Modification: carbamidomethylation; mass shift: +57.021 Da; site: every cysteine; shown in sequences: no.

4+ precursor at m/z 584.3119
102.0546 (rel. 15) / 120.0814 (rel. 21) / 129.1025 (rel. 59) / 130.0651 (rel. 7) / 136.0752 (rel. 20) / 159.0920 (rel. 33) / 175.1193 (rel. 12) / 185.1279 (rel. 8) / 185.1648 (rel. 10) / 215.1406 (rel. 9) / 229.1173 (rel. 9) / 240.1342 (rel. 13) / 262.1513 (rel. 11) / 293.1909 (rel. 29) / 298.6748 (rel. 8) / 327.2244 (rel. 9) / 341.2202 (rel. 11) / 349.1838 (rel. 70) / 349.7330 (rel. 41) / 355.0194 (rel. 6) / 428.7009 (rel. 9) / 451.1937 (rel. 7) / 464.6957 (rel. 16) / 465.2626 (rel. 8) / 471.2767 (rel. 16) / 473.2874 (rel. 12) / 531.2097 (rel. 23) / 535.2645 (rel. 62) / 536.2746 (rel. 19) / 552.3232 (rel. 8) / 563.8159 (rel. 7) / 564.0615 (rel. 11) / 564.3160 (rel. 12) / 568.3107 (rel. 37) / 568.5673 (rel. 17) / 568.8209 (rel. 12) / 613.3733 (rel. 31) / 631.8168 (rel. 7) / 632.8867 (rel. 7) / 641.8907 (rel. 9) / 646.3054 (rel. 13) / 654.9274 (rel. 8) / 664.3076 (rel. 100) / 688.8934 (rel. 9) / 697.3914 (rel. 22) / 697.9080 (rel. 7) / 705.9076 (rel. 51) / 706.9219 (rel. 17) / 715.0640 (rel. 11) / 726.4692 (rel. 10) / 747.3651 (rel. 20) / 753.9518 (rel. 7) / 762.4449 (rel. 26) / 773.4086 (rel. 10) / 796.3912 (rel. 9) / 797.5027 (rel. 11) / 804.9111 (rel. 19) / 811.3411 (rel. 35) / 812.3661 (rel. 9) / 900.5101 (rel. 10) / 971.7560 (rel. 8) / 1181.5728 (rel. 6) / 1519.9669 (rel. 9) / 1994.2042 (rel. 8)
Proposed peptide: KKENLLAEKVEQLM[Oxidation]EWSSR (99%)
Molecular formula: C101H168N28O33S; Theoretical neutral mass: 2333.2049 Da; Precursor mass error: +5.8 ppm; Explained intensity: 52%; Bond coverage: 9 of 18; Residues the ladder does not order: E3-L5, L6-Q12
Peak labels: y1 (175.12) | y2 (262.15) | y3 (349.18) | y4 (535.26) | y5 (664.31) | y6 (811.34) | b2^2 (129.10) | b5 (613.37) | b12^2 (705.91) | b13^2 (762.44) | b5-17^2 (298.67) | b12-17^2 (697.39) | p-64^4 (568.31) | LA internal (185.13) | VE internal (229.12) | NLL internal (341.22) | E immonium (102.05) | W immonium (159.09)

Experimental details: The specimen is from Homo sapiens. The proteins had been digested by trypsin. Fragmentation by HCD.